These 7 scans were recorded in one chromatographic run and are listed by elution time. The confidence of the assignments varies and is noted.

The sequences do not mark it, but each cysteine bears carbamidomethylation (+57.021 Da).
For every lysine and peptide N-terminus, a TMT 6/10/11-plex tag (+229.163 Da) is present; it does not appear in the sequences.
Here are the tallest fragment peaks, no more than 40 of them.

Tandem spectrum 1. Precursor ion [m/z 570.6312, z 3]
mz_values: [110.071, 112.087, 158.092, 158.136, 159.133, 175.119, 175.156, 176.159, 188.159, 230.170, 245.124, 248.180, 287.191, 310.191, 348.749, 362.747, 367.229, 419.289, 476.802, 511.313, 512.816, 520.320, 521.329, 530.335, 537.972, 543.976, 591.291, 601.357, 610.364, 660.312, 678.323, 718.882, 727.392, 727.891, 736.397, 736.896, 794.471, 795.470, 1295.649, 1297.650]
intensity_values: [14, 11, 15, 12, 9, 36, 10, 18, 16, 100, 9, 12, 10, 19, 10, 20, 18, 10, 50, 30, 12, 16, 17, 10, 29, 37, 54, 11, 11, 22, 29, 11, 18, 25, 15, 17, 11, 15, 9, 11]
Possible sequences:
#1 HKLDS(+79.97)PTMSR (prob. 99%)
Identified fragments: 175.12 = y1, 591.29 = y5, 367.23 = b1, 362.75 = b2++, 419.29 = b3++, 476.80 = b4++, 158.09 = y1-NH3, 245.12 = y2-NH3, 660.31 = y6-H3PO4, 511.31 = b5-H3PO4++, 610.36 = b7-H3PO4++, 537.97 = precursor-H3PO4+++, 110.07 = H immonium, 112.09 = R-NH3 immonium, 230.17 = intact tag

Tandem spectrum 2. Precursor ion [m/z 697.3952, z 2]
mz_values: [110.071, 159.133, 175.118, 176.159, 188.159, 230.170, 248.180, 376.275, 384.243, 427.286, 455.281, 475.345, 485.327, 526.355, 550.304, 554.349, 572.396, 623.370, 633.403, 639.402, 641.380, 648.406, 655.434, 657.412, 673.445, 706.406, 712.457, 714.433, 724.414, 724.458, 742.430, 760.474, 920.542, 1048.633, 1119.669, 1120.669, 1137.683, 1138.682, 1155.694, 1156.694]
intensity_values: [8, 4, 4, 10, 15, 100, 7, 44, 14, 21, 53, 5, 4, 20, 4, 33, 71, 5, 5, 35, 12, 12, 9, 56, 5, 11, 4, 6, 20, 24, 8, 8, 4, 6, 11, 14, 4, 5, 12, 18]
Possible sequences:
#1 PGAVST(+79.97)PVK (prob. 90%)
#2 PGAVS(+79.97)TPVK (prob. 10%)
The doubt is over which residue is modified.
Identified fragments (top candidate): 376.28 = y1, 475.35 = y2, 572.40 = y3, 384.24 = b2, 455.28 = b3, 554.35 = b4, 641.38 = b5, 655.43 = y4-H3PO4, 623.37 = b5-H2O, 724.41 = b6-H3PO4, 920.54 = b8-H3PO4, 427.29 = a3, 526.36 = a4, 648.41 = precursor-H3PO4++, 230.17 = intact tag

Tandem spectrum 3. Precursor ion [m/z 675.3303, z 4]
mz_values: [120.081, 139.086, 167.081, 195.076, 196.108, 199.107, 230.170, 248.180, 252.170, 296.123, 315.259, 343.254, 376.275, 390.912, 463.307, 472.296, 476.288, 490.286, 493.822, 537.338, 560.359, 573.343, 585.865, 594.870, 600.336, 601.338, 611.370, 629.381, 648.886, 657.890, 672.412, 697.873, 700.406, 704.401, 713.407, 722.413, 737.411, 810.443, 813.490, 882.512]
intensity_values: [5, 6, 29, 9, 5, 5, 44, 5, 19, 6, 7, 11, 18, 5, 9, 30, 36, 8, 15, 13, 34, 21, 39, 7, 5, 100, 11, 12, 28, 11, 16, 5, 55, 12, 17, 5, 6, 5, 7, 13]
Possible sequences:
#1 IEEVLS(+79.97)PEGS(+79.97)PSKS(+79.97)PSK (prob. 98%)
Identified fragments: 376.28 = y1, 463.31 = y2, 560.36 = y3, 343.25 = b1, 472.30 = b2, 601.34 = b3, 700.41 = b4, 813.49 = b5, 629.38 = y4-H3PO4, 493.82 = y5-H3PO4++, 537.34 = y6-H3PO4++, 585.87 = y7-H3PO4++, 697.87 = y9-H3PO4++, 882.51 = b6-H3PO4, 315.26 = a1, 573.34 = a3, 672.41 = a4, 230.17 = intact tag

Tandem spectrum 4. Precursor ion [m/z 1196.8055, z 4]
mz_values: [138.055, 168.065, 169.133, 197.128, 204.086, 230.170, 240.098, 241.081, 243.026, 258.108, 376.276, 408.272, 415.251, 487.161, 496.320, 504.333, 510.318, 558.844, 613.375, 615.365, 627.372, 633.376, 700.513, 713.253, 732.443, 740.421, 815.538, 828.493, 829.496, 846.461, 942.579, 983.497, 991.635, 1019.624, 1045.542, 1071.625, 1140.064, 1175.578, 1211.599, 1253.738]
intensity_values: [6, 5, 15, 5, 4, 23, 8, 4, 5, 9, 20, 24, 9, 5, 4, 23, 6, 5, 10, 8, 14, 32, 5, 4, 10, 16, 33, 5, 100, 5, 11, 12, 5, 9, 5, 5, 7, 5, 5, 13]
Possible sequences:
#1 LKN(+0.98)GFPHPEPDCNPS(+79.97)EAASEESNS(+79.97)EIEQEIPVEQK (prob. 90%)
Identified fragments: 376.28 = y1, 504.33 = y2, 633.38 = y3, 732.44 = y4, 829.50 = y5, 415.25 = y5++, 942.58 = y6, 1071.63 = y7, 700.51 = b2, 815.54 = b3, 408.27 = b3++, 1019.62 = b5, 510.32 = b5++, 558.84 = b6++, 1253.74 = b7, 627.37 = b7++, 740.42 = b9++, 846.46 = b11++, 983.50 = b13++, 615.37 = y3-H2O, 991.64 = a5, 169.13 = PV-CO internal, 197.13 = PV internal, 240.10 = EQ-H2O internal, 258.11 = EQ internal, 487.16 = PDCN internal, 713.25 = PEPDCN internal, 230.17 = intact tag

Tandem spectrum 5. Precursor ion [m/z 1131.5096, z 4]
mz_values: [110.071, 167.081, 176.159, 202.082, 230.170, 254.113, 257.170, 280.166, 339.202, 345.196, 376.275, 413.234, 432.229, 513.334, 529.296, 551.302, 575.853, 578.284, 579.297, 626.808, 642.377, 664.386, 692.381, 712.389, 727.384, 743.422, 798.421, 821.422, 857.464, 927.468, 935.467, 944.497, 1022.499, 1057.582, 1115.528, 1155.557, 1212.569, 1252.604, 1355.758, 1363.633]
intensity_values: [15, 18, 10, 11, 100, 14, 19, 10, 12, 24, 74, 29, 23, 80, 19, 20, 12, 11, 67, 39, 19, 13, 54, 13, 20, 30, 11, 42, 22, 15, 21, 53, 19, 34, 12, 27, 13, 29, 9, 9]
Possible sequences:
#1 DSFIENSSS(+79.97)NCTS(+79.97)GSSKPNSPSIS(+79.97)PSILSNTEHK (prob. 25%)
#2 DSFIENSSS(+79.97)NCT(+79.97)SGSSKPNSPSIS(+79.97)PSILSNTEHK (prob. 15%)
#3 DSFIENSSS(+79.97)NCTS(+79.97)GSSKPNSPSISPS(+79.97)ILSNTEHK (prob. 15%)
#4 DSFIENSSSNCT(+79.97)S(+79.97)GSSKPNSPSIS(+79.97)PSILSNTEHK (prob. 10%)
The doubt is over which residue is modified.
Identified fragments (top candidate): 376.28 = y1, 513.33 = y2, 257.17 = y2++, 642.38 = y3, 743.42 = y4, 857.46 = y5, 944.50 = y6, 1057.58 = y7, 529.30 = y7++, 345.20 = b1, 432.23 = b2, 579.30 = b3, 692.38 = b4, 821.42 = b5, 935.47 = b6, 1022.50 = b7, 927.47 = y6-NH3, 712.39 = y11-H3PO4++, 551.30 = a3, 664.39 = a4, 202.08 = NS internal, 110.07 = H immonium, 230.17 = intact tag

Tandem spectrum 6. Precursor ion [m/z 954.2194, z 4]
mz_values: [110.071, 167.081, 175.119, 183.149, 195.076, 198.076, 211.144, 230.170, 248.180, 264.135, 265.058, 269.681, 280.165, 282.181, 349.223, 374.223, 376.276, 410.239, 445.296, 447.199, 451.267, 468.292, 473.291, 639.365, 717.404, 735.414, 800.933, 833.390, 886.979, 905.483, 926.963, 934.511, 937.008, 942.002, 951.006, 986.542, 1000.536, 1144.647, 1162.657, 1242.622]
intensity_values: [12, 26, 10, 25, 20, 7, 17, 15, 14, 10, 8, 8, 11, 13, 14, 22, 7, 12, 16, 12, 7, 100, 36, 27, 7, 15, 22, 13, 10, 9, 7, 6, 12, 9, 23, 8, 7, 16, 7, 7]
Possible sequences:
#1 GSVPS(+79.97)PSPRPQALDATQVPS(+79.97)PLPLAQPST(+79.97)PPVR (prob. 60%)
#2 GSVPS(+79.97)PSPRPQALDATQVPS(+79.97)PLPLAQPS(+79.97)TPPVR (prob. 15%)
#3 GSVPSPS(+79.97)PRPQALDATQVPS(+79.97)PLPLAQPST(+79.97)PPVR (prob. 10%)
The doubt is over which residue is modified.
Identified fragments (top candidate): 175.12 = y1, 468.29 = y4, 833.39 = y7, 1242.62 = y11, 374.22 = b2, 473.29 = b3, 451.27 = y4-NH3, 735.41 = y7-H3PO4, 934.51 = y9-H3PO4, 1144.65 = y11-H3PO4, 639.37 = b5-H3PO4, 800.93 = b14-H3PO4++, 886.98 = b16-H3PO4++, 926.96 = b16-H2O++, 951.01 = b17-H3PO4++, 1000.54 = b18-H3PO4++, 445.30 = a3, 183.15 = PL-CO internal, 211.14 = PL internal, 265.06 = PS(+79.97) internal, 282.18 = PLA internal, 410.24 = PQAL internal, 230.17 = intact tag

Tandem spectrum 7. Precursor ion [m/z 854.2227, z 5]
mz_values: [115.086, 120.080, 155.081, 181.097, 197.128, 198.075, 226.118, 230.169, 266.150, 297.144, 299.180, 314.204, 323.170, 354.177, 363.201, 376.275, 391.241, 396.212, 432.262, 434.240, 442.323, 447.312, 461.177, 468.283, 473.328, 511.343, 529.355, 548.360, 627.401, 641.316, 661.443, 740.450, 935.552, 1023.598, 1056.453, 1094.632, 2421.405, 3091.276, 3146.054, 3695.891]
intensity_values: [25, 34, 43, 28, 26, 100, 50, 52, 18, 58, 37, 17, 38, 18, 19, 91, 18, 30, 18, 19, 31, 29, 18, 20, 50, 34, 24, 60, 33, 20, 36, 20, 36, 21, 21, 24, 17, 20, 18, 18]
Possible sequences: none found

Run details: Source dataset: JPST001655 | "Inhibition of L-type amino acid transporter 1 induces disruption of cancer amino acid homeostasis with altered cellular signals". Derived from Homo sapiens. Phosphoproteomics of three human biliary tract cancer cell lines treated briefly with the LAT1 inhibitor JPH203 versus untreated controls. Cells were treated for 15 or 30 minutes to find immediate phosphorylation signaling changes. Recorded for this sample: material: biliary tract cancer cells; strain: KKU-213; time: 30 min; extract: Fe(III)-IMAC phosphopeptide enrichment. Enzyme used for proteolysis: trypsin. Source instrument: Q Exactive.